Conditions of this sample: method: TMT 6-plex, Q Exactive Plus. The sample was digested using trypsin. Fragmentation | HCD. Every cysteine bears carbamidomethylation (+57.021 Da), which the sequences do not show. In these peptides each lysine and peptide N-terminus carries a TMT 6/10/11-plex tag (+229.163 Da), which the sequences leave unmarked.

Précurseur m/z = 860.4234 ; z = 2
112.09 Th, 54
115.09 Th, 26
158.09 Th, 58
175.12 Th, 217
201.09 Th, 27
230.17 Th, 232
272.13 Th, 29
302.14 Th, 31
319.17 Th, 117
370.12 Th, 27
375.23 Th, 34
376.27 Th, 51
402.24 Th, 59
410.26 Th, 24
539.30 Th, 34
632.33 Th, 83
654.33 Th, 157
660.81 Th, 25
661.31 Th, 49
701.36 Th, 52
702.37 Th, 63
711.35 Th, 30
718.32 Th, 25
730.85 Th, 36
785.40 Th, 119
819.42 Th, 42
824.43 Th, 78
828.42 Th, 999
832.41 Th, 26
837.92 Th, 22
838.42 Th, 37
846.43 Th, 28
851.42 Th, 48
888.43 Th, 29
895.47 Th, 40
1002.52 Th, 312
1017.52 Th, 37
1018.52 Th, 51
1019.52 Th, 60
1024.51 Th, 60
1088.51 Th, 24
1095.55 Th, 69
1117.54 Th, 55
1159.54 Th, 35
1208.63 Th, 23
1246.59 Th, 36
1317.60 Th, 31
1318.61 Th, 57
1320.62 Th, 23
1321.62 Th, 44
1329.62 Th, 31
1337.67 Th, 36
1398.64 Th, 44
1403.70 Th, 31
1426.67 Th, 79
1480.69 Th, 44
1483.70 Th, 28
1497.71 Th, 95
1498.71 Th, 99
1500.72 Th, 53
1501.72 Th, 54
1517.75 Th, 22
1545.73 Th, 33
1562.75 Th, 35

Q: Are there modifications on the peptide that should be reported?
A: Yes, it bears oxidation on M2.

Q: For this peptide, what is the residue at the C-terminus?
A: R (arginine).

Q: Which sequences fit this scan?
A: PM[+15.9949]EDGLAEAIESGR
How sure: probable, 85%
Close rivals: P[+15.9949]MEDGLAEAIESGR (unlikely, 15%)
These differ only in where the modification sits.

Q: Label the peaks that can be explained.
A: R-NH3 immonium at 112.09 | y1-NH3 at 158.09 | y1 at 175.12 | intact tag at 230.17 | y3-NH3 at 302.14 | y3 at 319.17 | b2-CH4SO at 410.26 | b3-CH4SO at 539.30 | y6 at 632.33 | b4-CH4SO at 654.33 | b5-CH4SO at 711.35 | b4 at 718.32 | b6-CH4SO at 824.43 | p-CH4SO++ at 828.42 | y8 at 832.41 | p-H2O++ at 851.42 | b6 at 888.43 | b7-CH4SO at 895.47 | y10 at 1002.52 | b8-CH4SO at 1024.51 | b8 at 1088.51 | b9-CH4SO at 1095.55 | y11 at 1117.54 | b9 at 1159.54 | b10-CH4SO at 1208.63 | y12 at 1246.59 | y13-CH4SO at 1329.62 | b11-CH4SO at 1337.67 | b13 at 1545.73

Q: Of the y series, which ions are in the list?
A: y1, y3, y6, y8, y10, y11 and y12.

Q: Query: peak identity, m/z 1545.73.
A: The ion at m/z 1545.73 is b13, corresponding to the first 13 residues (PMEDGLAEAIESG), charge 1+.

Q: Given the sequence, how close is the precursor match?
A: Against the calculated m/z of 860.4247, the error is -1.5 ppm.

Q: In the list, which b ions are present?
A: b4, b6, b8, b9 and b13.